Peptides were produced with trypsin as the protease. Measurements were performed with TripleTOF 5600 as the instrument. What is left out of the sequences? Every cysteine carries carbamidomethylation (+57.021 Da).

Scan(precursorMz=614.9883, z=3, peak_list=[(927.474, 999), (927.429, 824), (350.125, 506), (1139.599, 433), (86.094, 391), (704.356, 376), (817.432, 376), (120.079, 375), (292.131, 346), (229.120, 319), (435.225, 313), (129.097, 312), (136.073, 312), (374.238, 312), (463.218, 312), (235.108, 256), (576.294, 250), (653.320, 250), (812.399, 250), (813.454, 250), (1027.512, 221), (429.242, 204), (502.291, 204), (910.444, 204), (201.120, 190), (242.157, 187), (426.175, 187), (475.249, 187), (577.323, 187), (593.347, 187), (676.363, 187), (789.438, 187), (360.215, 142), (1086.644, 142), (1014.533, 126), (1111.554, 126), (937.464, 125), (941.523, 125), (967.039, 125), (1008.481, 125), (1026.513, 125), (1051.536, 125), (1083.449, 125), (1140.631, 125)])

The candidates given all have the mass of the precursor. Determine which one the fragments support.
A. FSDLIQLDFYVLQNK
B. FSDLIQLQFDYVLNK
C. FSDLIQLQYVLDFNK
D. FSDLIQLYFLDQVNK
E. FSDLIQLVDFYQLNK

E
Matching b and y ions: 8 for A, 8 for B, 7 for C, 7 for D and 10 for E.

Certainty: firm
Peak labels: immonium L/I 86.094, immonium F 120.079, immonium Y 136.073, b(2) 235.108, b(3) 350.125, y(3) 374.238, b(4) 463.218, internal LVDF 475.249, y(4) 502.291, b(5) 576.294, a(6) 676.363, b(6) 704.356, a(7) 789.438, b(7) 817.432, y(7)-NH3 910.444, y(7) 927.474, b(9)-NH3 1014.533, y(8) 1026.513, y(9) 1139.599